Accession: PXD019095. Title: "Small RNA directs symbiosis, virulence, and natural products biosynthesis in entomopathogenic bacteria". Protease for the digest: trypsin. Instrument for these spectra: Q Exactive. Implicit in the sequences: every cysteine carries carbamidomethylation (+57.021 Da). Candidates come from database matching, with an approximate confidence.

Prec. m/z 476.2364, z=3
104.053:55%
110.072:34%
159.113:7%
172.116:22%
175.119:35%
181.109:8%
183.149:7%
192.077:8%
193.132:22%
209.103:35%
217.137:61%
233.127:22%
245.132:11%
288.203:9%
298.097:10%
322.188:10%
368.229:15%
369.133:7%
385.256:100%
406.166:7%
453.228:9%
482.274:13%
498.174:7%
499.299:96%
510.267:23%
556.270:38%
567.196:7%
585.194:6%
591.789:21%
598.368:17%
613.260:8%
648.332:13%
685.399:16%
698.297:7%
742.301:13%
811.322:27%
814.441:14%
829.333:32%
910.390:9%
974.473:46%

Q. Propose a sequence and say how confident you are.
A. {"MLAHCESVNPIR": 0.99}

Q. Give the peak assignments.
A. 175.119: y1; 288.203: y2; 385.256: y3; 193.132: y3 2+; 499.299: y4; 598.368: y5; 685.399: y6; 814.441: y7; 974.473: y8; 556.270: y9 2+; 591.789: y10 2+; 648.332: y11 2+; 245.132: b2; 453.228: b4; 613.260: b5; 742.301: b6; 829.333: b7; 368.229: y3-NH3; 482.274: y4-NH3; 811.322: b7-H2O; 406.166: b7-H2O 2+; 910.390: b8-H2O; 217.137: a2; 181.109: int. AH-CO; 209.103: int. AH; 298.097: int. HC; 322.188: int. LAH; 369.133: int. AHC; 498.174: int. AHCE; 104.053: imm. M; 110.072: imm. H

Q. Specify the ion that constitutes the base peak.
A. Identity of m/z 385.256: y3 - the last 3 residues (PIR), charge 1+.

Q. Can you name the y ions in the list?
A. y1, y2, y3, y4, y5, y6, y7, y8, y9, y10 and y11.

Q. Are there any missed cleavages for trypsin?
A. None present.